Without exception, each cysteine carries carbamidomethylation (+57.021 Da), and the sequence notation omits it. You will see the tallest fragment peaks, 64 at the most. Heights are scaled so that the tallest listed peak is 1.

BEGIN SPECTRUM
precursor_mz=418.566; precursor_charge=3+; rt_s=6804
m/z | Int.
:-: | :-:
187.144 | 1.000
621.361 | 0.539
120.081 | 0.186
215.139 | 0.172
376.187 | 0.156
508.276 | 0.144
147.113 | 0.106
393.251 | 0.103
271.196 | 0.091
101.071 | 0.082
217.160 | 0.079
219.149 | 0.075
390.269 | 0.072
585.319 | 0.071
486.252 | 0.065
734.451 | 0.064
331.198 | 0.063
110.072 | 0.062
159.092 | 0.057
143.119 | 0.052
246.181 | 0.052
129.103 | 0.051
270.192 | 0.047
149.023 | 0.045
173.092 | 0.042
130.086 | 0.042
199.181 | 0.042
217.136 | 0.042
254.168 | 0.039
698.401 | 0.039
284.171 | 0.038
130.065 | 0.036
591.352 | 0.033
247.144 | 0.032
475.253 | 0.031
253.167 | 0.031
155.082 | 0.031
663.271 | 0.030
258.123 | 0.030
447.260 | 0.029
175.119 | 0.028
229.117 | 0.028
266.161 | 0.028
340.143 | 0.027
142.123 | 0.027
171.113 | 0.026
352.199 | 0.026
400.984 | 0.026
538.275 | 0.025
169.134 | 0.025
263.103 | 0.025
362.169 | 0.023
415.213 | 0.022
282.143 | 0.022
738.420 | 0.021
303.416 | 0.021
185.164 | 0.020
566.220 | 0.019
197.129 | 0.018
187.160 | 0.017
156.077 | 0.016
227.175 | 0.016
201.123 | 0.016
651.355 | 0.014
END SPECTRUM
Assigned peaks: 101.071 -> a1+, 110.072 -> H immonium, 129.103 -> y1-H2O+, 130.086 -> y1-NH3+, 147.113 -> y1+, 159.092 -> W immonium, 266.161 -> y2-H2O+, 282.143 -> b3-NH3+, 284.171 -> y2+, 352.199 -> b4-H2O+, 415.213 -> y3+, 486.252 -> y4+, 538.275 -> b5-H2O+, 585.319 -> y5+, 698.401 -> y6+
Top candidate: QAVAWLVAMHK
P(correct): 0.90
Mods: none; Calculated mass: 1252.6750 Da; Matched intensity: 16%; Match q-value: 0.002; Protein: Zinc finger FYVE domain-containing protein 21 (ZFYVE21, Q9BQ24); Observed mass: 1252.676 Da; Order not shown by the fragments: Q1-W5
Looks chimeric with: TLIDFVK [z=2] - 215.139 -> b2+, 246.181 -> y2+, 393.251 -> y3+, 508.276 -> y4+, 621.361 -> y5+, 734.451 -> y6+

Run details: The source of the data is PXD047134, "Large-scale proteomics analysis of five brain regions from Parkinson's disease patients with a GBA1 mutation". Species: Homo sapiens. Experimental condition: material: brain tissue; clinical group: idiopathic Parkinson's disease. Protein digestion was performed with trypsin. Instrument: Q Exactive HF; fragmentation: HCD.